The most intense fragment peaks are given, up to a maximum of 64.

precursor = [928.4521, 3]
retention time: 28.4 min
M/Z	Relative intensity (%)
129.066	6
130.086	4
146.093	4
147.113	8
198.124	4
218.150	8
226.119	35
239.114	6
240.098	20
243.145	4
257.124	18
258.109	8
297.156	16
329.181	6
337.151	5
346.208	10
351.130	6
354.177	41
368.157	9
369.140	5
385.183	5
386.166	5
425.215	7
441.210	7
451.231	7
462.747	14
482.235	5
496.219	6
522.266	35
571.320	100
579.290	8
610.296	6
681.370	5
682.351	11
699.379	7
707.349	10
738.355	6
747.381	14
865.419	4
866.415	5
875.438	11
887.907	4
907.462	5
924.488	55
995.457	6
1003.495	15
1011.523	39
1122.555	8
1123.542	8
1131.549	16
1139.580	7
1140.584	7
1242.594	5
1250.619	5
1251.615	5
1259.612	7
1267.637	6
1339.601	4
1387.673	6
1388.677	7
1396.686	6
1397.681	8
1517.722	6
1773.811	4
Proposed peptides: {"APQPQPQQQQQQEQQSPQQPQQAK": 0.99}
Mods: none
Theoretical neutral mass: 2782.3383 Da
Mass error: -1.4 ppm
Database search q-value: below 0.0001
From protein: Y-box factor homolog isoform X1 (LOC113495753, A0A7E5VQ94)
Protein positions: 7-30
Observed mass: 2782.334 Da
Stretches of unproven order: A1-Q3, P4-Q5, P6-Q7, P17-Q18, P20-Q21
Fragment ions: y1-NH3 = 130.086, y1 = 147.113, int PQ-CO = 198.124, y2 = 218.150, int PQ = 226.119, int QE-H2O = 240.098, int QQ = 257.124, int QE = 258.109, b3 = 297.156, y3-NH3 = 329.181, y3 = 346.208, int QPQ = 354.177, int QQE-H2O = 368.157, int QQQ = 385.183, int QQE = 386.166, int PQQA = 425.215, int QQSP = 441.210, int PQPQ = 451.231, y8²⁺ = 462.747, int QPQQ = 482.235, b5 = 522.266, y5 = 571.320, int PQPQQ = 579.290, int PQQQQ = 610.296, y6-NH3 = 682.351, y6 = 699.379, int PQPQQQ = 707.349, int PQQQQQ = 738.355, b7 = 747.381, b8 = 875.438, y8-NH3 = 907.462, y8 = 924.488, b9 = 1003.495, y9 = 1011.523, y10-NH3 = 1122.555, b10 = 1131.549, y10 = 1139.580, y10 13C = 1140.584, b11-NH3 = 1242.594, y11-NH3 = 1250.619, y11-NH3 13C = 1251.615, b11 = 1259.612, y11 = 1267.637, b12 = 1387.673, b12 13C = 1388.677, y12 = 1396.686, y12 13C = 1397.681

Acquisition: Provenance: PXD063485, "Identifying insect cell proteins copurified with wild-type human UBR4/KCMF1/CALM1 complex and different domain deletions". Biological source: Trichoplusia ni. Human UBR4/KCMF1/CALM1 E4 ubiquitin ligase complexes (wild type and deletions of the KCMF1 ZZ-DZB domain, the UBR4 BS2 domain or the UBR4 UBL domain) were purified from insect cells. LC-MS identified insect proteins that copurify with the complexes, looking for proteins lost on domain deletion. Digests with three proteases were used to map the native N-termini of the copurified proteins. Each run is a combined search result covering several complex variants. Experimental condition: strain: High Five cells; material: purified recombinant human UBR4/KCMF1/CALM1 complex with copurified insect proteins; extract: HisTrap affinity and size-exclusion purification. Enzyme: trypsin. The mass spectrometer used was Orbitrap Exploris 480, with HCD as the fragmentation method.